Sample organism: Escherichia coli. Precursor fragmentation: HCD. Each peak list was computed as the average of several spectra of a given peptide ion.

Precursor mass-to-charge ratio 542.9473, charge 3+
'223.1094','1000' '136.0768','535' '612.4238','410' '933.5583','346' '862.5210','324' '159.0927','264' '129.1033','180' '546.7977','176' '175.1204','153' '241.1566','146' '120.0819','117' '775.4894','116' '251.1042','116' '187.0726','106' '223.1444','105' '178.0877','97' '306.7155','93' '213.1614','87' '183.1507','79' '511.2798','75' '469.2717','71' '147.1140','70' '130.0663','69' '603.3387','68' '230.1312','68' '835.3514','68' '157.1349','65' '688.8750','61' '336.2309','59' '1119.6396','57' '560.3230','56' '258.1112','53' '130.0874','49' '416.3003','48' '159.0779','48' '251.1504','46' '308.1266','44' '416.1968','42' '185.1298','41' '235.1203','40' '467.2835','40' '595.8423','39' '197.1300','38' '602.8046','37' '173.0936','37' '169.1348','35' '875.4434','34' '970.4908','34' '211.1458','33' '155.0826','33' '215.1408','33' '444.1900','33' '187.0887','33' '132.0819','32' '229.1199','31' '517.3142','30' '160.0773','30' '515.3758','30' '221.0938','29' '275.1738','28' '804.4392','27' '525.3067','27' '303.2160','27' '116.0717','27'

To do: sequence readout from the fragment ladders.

The precursor's neutral mass is 1625.820 Da, given m/z 542.9473 and charge 3+.

y ions: C-terminus first, starting mass water plus a proton (19.018):
y1 175.1204: +156.1026 = R
y2 303.2160: +128.0956 = K
y3 416.3003: +113.0843 = L/I
y4 515.3758: +99.0755 = V
y5 612.4238: +97.0480 = P
y6 775.4894: +163.0656 = Y
y7 862.5210: +87.0316 = S
y8 933.5583: +71.0373 = A
y9 1119.6396: +186.0813 = W
Step from the last y ion to MH+: 507.19 = residues not identified by this step

The b ions, taken from the N-terminus, build up from a proton (1.007):
b2 251.1042: +250.0969 = a mass that would fit C + F, or S + Y
b3 308.1266: +57.0224 = G

Across the two ladders, b 308.1266 to the complement of y 1119.6396: 200.07 = a mass that would fit A + E, or C + P

These singly charged ions give only part of the sequence: (250.0969 Da)G(200.07 Da)WASYPVLKR. Mass does not tell L from I, so L stands for either.

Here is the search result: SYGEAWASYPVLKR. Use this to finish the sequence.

250.0969 = SY (calculated 250.095)
200.07 = EA (calculated 200.080)
The peptide's calculated mass is 1625.820 Da.

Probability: 0.99
Annotated peaks: 175.1204 y(1), 303.2160 y(2), 416.3003 y(3), 515.3758 y(4), 612.4238 y(5), 306.7155 y(5)++, 775.4894 y(6), 862.5210 y(7), 933.5583 y(8), 467.2835 y(8)++, 1119.6396 y(9), 560.3230 y(9)++, 595.8423 y(10)++, 688.8750 y(12)++, 251.1042 b(2), 308.1266 b(3), 223.1094 a(2), 159.0779 internal AS, 169.1348 internal PV-CO, 187.0726 internal GE, 197.1300 internal PV, 213.1614 internal VL, 221.0938 internal YG, 258.1112 internal GEA, 416.1968 internal AWAS, 444.1900 internal GEAW, 136.0768 imm Y, 159.0927 imm W